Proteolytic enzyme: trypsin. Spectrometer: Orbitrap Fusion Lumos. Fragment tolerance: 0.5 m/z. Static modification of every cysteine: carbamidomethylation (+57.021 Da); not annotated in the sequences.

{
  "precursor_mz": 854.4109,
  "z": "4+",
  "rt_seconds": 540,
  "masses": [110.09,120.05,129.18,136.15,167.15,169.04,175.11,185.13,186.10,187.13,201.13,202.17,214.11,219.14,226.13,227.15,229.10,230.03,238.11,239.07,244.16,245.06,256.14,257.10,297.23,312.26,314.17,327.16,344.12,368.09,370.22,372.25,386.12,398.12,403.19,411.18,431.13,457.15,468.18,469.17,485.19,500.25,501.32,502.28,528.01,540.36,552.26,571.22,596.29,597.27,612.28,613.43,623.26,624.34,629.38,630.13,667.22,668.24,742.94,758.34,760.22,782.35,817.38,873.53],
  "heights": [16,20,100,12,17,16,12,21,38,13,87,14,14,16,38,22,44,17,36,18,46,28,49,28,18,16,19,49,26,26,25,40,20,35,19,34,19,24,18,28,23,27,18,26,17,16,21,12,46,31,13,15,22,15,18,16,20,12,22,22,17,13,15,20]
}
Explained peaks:
| m/z | ion |
|---|---|
| 244.16 | y2 |
| 372.25 | y3 |
| 500.25 | y5 |
| 629.38 | y6 |
| 758.34 | y7 |
| 873.53 | y8 |
| 229.10 | b2 |
| 344.12 | b3 |
| 431.13 | b4 |
| 129.18 | y1-H2O |
| 226.13 | y2-H2O |
| 612.28 | y6-NH3 |
| 817.38 | b8-NH3 |
| 201.13 | a2 |
| 403.19 | a4 |
| 120.05 | imm. F |
First choice: VEDSAFGKPAGGGAGQAPSAAAATAAAMGADEEGAKPK
Confidence in the match: 90%
Alternatives: -
Elemental formula: C143H228N42O53S
Calculated mass: 3413.6158 Da
Intensity explained: 34%
Precursor neutral mass: 3413.614 Da
Order taken from the database: V1-E2, A5-A30, G34-A35, P37-K38